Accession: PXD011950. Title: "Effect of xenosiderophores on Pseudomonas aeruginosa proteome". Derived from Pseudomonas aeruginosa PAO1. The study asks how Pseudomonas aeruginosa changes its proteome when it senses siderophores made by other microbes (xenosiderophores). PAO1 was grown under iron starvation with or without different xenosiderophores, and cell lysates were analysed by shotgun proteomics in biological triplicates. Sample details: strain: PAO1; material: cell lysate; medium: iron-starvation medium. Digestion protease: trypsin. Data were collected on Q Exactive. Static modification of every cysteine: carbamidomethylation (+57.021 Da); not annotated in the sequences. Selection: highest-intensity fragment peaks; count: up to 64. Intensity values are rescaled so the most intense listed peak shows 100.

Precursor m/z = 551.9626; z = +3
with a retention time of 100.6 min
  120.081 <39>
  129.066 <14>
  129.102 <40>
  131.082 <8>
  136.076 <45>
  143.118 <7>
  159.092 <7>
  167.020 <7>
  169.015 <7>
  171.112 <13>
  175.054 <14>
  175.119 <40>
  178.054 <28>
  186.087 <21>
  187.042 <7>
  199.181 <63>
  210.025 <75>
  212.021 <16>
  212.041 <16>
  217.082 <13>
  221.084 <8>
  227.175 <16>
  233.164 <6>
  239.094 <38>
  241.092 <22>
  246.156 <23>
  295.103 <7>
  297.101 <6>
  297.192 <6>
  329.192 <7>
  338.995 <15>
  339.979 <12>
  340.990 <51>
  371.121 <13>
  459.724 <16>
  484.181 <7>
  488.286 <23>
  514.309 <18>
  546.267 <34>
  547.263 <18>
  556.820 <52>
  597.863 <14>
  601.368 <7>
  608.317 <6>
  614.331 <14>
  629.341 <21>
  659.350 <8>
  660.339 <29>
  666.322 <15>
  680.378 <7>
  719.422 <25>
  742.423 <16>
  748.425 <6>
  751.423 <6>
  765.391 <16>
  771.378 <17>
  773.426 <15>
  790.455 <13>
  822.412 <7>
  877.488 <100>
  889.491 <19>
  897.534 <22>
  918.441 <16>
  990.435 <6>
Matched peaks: y1+ = 175.119, imm. F = 120.081, y6+ = 629.341, y8+ = 889.491, y5+ = 514.309, y7+ = 742.423, b8+ = 765.391, b7+ = 666.322, y3+ = 329.192
Top hit: HAADGTLVFIDGKPGR, probability 0.90
Formula: C73H116N22O22
Monoisotopic mass: 1652.8635 Da
Mass error: +1.5 ppm
Explained intensity: 15%
Backbone bonds with an ion: 7 of 15
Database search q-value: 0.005
Protein: Alanine racemase, catabolic (dadX, Q9HTQ2)
Observed mass: 1652.866 Da
Order not shown by the fragments: H1-L7, G12-K13, P14-G15